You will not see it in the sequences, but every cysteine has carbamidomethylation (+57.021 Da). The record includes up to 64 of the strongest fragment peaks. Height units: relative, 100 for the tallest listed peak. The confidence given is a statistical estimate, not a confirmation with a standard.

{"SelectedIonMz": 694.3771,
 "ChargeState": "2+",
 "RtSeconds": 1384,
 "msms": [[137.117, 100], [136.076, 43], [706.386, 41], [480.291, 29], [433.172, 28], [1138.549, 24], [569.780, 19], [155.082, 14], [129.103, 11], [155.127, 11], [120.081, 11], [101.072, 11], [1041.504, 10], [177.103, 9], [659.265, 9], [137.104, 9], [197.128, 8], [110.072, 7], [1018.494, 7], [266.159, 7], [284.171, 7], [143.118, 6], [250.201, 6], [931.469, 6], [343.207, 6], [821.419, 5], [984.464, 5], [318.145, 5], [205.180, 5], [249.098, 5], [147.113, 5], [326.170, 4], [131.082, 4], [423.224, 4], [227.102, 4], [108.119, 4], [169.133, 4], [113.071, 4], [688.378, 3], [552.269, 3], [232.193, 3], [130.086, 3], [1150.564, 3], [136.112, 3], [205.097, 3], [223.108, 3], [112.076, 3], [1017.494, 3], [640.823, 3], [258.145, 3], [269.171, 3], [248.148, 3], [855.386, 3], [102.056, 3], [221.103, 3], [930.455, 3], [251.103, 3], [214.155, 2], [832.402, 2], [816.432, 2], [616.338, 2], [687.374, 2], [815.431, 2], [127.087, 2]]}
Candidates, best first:
1. K(+8.01)IPGYDPEPVEK(+8.01) [very high, 99%]
Monoisotopic mass: 1386.7366 Da
Intensity explained: 64%
Backbone bonds with an ion: 7 of 11
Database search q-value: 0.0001
Protein's organism: Homo sapiens
Labelled peaks: 102.056 -> immonium E, 136.076 -> immonium Y, 137.117 -> y1-H2O, 155.127 -> y1, 232.193 -> b2-H2O, 250.201 -> b2, 266.159 -> y2-H2O, 284.171 -> y2, 318.145 -> internal-PGY, 326.170 -> internal-EPV, 423.224 -> internal-PEPV, 433.172 -> internal-PGYD, 480.291 -> y4, 552.269 -> internal-PEPVE, 569.780 -> y10²⁺, 659.265 -> internal-PGYDPE, 688.378 -> y6-H2O, 706.386 -> y6, 821.419 -> y7, 1041.504 -> y9, 1138.549 -> y10

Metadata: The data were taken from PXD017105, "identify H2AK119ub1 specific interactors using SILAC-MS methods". The origin of the sample is Homo sapiens. Conditions of this sample: strain: HEK293T; material: nuclear extract pull-down; extract: mononucleosome pull-down, in-gel digest; bait: H2AK119ub1 mononucleosome and unmodified H2A mononucleosome mixed. Proteolytic enzyme: trypsin. Mass spectrometer Q Exactive, fragmentation HCD.